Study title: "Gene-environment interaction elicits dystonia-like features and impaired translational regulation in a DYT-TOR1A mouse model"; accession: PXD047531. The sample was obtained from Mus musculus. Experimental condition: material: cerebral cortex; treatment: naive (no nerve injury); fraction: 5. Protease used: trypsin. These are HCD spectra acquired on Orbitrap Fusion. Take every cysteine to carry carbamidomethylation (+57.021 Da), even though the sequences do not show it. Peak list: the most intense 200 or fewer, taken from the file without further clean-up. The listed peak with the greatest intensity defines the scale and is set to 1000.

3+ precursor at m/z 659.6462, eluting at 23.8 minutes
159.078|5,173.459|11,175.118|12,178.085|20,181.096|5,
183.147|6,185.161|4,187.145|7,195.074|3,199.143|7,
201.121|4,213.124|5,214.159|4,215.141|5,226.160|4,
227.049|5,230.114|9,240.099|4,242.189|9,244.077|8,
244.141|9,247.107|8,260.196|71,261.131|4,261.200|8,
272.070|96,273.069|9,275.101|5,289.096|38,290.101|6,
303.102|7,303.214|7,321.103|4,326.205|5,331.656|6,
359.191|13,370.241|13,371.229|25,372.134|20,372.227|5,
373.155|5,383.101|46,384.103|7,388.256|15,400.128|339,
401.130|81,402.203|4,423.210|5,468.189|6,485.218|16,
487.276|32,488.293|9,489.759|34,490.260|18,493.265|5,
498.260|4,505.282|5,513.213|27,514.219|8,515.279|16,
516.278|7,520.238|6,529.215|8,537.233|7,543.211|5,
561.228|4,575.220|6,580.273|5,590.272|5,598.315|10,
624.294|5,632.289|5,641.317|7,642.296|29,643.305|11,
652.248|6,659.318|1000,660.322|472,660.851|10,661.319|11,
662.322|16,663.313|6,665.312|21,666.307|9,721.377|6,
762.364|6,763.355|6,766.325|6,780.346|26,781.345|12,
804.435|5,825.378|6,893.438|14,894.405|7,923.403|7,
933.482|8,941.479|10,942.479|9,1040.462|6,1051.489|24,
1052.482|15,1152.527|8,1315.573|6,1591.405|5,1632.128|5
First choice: no peptide assigned
Precursor neutral mass: 1975.917 Da